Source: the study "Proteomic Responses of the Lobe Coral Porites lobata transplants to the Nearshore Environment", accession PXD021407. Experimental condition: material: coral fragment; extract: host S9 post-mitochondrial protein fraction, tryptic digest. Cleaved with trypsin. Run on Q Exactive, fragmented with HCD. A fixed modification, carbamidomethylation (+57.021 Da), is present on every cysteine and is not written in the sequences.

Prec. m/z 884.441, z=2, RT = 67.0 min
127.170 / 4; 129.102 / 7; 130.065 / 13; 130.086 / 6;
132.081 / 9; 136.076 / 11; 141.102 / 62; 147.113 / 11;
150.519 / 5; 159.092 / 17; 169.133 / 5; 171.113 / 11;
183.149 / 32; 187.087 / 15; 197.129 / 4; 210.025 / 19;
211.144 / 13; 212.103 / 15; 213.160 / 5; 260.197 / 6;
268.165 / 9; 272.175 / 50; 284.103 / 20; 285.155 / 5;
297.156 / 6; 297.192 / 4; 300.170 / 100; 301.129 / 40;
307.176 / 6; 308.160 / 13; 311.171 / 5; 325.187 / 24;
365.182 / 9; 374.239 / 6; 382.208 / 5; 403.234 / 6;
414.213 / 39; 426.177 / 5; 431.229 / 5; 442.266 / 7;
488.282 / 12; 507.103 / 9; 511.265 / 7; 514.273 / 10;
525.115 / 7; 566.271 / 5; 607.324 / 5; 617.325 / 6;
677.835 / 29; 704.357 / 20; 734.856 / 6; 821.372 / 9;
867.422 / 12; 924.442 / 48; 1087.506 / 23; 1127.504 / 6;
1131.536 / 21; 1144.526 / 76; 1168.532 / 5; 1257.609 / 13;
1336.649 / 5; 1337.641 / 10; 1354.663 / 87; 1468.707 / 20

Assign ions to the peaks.
m/z 300.17: b2
m/z 1354.66: y12
m/z 1144.53: y10
m/z 272.18: a2
m/z 924.44: y8
m/z 301.13: int. WN
m/z 414.21: b3
m/z 183.15: int. PI-28
m/z 677.84: y12^2+
m/z 325.19: int. NPI
m/z 1087.51: y9
m/z 704.36: y6
m/z 1468.71: y13
m/z 159.09: immonium W
m/z 212.10: int. NP
m/z 211.14: int. PI
m/z 1257.61: y11
m/z 488.28: y4
m/z 867.42: y7
m/z 136.08: immonium Y
m/z 147.11: y1
m/z 171.11: int. IG
m/z 1337.64: y12-17
m/z 268.17: int. PIG
m/z 511.27: b4
m/z 129.10: y1-18
m/z 260.20: y2
m/z 130.09: y1-17
m/z 734.86: y13^2+
m/z 617.33: y5
m/z 374.24: y3
m/z 1127.50: y10-17
m/z 607.32: b5-17
m/z 382.21: int. NPIG
m/z 431.23: int. PIGY
m/z 1336.65: y12-18

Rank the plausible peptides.
IWNPIGYGYSENNLK (99%)

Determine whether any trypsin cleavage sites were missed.
None present.

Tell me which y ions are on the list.
y1, y2, y3, y4, y5, y6, y7, y8, y9, y10, y11, y12 and y13.

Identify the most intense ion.
m/z 300.170 is b2: the first 2 residues (IW), charge 1+.